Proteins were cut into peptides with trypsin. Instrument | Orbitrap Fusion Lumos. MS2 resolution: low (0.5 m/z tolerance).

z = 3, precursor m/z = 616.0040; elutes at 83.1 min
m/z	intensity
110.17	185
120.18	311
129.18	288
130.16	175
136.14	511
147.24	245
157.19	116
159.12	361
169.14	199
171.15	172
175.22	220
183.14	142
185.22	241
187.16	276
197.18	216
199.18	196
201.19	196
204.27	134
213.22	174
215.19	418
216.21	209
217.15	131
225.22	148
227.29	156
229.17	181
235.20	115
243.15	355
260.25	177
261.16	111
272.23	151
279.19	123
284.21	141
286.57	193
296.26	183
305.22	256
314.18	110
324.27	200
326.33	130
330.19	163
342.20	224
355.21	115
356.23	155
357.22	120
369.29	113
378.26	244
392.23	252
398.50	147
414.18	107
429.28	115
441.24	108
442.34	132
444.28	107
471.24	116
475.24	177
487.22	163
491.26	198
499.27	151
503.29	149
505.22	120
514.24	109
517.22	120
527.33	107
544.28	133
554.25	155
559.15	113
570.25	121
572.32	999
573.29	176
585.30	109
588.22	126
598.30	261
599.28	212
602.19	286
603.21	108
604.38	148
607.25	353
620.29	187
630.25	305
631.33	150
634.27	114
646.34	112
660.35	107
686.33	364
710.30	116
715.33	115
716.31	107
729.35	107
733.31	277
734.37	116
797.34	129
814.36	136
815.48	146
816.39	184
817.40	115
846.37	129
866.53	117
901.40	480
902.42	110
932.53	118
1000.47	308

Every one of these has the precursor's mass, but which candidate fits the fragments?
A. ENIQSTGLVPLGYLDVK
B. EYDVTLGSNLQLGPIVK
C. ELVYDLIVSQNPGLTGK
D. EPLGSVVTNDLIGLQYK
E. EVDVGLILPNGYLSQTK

ELVYDLIVSQNPGLTGK, option C. Matching the b and y ions to the spectrum gives 4 for A, 4 for B, 16 for C, 3 for D and 3 for E.

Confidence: 0.99
Fragment annotation: immonium Y 136.14 | a_2 215.19 | b_2 243.15 | y_3 305.22 | a_3 314.18 | b_3 342.20 | y_5 475.24 | b_4-H2O 487.22 | b_4 505.22 | y_6 572.32 | y_6 isotope 573.29 | b_5 620.29 | y_7 686.33 | b_6-H2O or b_13++ 715.33 | b_6 733.31 | b_6 isotope 734.37 | y_8 814.36 | b_7 846.37 | y_9 901.40 | y_9 isotope 902.42 | y_10 1000.47